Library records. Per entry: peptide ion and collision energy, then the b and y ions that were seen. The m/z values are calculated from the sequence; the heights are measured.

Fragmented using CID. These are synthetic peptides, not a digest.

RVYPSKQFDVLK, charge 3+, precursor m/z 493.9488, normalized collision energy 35
peak(147.113, 13) y1
peak(180.136, 1) y3++
peak(256.177, 8) b2
peak(258.650, 3) b4++
peak(260.197, 22) y2
peak(302.166, 2) b5++
peak(311.184, 1) y5++
peak(359.265, 55) y3
peak(366.214, 42) b6++
peak(375.213, 15) y6++
peak(419.240, 100) b3
peak(430.243, 32) b7++
peak(439.261, 18) y7++
peak(474.292, 21) y4
peak(503.777, 11) b8++
peak(516.293, 7) b4
peak(531.303, 7) y9++
peak(561.291, 97) b9++
peak(603.325, 76) b5
peak(610.825, 17) b10++
peak(612.835, 5) y10++
peak(621.361, 63) y5
peak(662.369, 1) y11++
peak(667.367, 33) b11++
peak(731.420, 69) b6
peak(749.419, 66) y6
peak(859.478, 5) b7
peak(877.514, 6) y7
peak(964.546, 3) y8
peak(1006.547, 1) b8
peak(1061.599, 1) y9
peak(1121.574, 1) b9

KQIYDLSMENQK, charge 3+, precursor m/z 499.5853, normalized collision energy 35
peak(147.113, 2) y1
peak(195.111, 1) y3++
peak(257.161, 1) b2
peak(267.158, 2) b4++
peak(275.171, 2) y2
peak(325.152, 38) y5++
peak(368.668, 68) y6++
peak(370.245, 10) b3
peak(381.213, 22) b6++
peak(389.214, 22) y3
peak(424.729, 79) b7++
peak(425.210, 79) y7++
peak(490.250, 31) b8++
peak(518.257, 67) y4
peak(533.308, 3) b4
peak(554.771, 29) b9++
peak(564.255, 3) y9++
peak(611.792, 6) b10++
peak(620.798, 1) y10++
peak(648.335, 31) b5
peak(649.297, 100) y5
peak(675.822, 15) b11++
peak(736.329, 39) y6
peak(761.419, 53) b6
peak(848.451, 29) b7
peak(849.413, 12) y7
peak(964.440, 1) y8
peak(979.492, 2) b8
peak(1222.577, 1) b10

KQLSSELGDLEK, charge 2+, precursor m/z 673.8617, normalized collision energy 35
peak(257.161, 5) b2
peak(276.155, 6) y2
peak(337.179, 1) b6++
peak(337.690, 1) y6++
peak(370.245, 9) b3
peak(389.239, 33) y3
peak(393.721, 1) b7++
peak(402.211, 7) y7++
peak(422.232, 3) b8++
peak(445.727, 1) y8++
peak(457.277, 4) b4
peak(489.243, 1) y9++
peak(504.266, 7) y4
peak(536.288, 1) b10++
peak(544.309, 3) b5
peak(561.288, 33) y5
peak(600.809, 61) b11++
peak(609.814, 8) y11++
peak(674.372, 1) y6
peak(786.436, 14) b7
peak(803.415, 12) y7
peak(843.457, 4) b8
peak(890.447, 26) y8
peak(958.484, 41) b9
peak(977.479, 75) y9
peak(1071.568, 15) b10
peak(1090.563, 100) y10
peak(1200.611, 32) b11
peak(1218.621, 62) y11